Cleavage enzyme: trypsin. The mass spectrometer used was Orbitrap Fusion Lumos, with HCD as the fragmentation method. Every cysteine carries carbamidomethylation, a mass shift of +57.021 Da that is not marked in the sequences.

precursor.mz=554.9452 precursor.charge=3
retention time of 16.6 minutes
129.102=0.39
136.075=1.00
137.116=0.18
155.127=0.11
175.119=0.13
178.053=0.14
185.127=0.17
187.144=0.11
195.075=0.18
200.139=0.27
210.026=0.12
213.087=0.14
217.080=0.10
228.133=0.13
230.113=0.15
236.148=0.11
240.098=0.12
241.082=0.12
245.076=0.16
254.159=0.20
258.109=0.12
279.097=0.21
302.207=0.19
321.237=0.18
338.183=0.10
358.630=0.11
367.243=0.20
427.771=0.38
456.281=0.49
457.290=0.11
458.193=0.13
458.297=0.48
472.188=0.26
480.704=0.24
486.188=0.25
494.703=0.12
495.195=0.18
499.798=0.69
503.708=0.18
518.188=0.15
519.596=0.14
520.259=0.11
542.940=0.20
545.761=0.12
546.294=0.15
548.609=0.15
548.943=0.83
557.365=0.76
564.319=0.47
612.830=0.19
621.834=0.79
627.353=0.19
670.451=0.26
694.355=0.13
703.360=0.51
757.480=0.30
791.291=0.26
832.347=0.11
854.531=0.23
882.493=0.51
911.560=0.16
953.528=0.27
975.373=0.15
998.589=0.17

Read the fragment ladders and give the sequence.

Precursor m/z 554.9452, charge 3+, neutral mass 1661.814 Da.

y series, reading in from the C-terminus, initial value water plus a proton (19.018):
y1 155.127: +136.109 = K(+8.01)
y2 321.237: +166.110 = R(+10.01)
y3 458.297: +137.060 = H
y4 557.365: +99.068 = V
y5 670.451: +113.086 = L/I
y6 757.480: +87.029 = S
y7 854.531: +97.051 = P
y8 911.560: +57.029 = G
y9 998.589: +87.029 = S
From: last y ion; to: whole peptide (MH+); difference: 664.23 = residues not identified by this step

Combined: [gap 664.23]SGPSLVHR[Label:13C(6)15N(4)]K[Label:13C(6)15N(2)]. These steps give only the mass of each gap. L = Leu or Ile.

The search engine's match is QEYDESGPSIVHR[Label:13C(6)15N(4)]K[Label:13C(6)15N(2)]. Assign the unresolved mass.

664.23 Da is QEYDE, whose residues add up to 664.234.
The peptide's calculated mass is 1661.813 Da.

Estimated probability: 0.99
Fragment annotation: 136.075 (imm Y) | 137.116 (y1-18) | 155.127 (y1) | 217.080 (int(ES)) | 230.113 (a2) | 240.098 (b2-18) | 241.082 (b2-17) | 245.076 (int(DE)) | 258.109 (b2) | 279.097 (int(YD)) | 321.237 (y2) | 427.771 (y7^2) | 456.281 (y8^2) | 458.297 (y3) | 499.798 (y9^2) | 518.188 (b4-18) | 548.943 (precursor-18^3) | 557.365 (y4) | 564.319 (y10^2) | 612.830 (y11-18^2) | 621.834 (y11^2) | 670.451 (y5) | 694.355 (y12-18^2) | 703.360 (y12^2) | 757.480 (y6) | 791.291 (b7-18) | 854.531 (y7) | 911.560 (y8) | 975.373 (b9-18) | 998.589 (y9)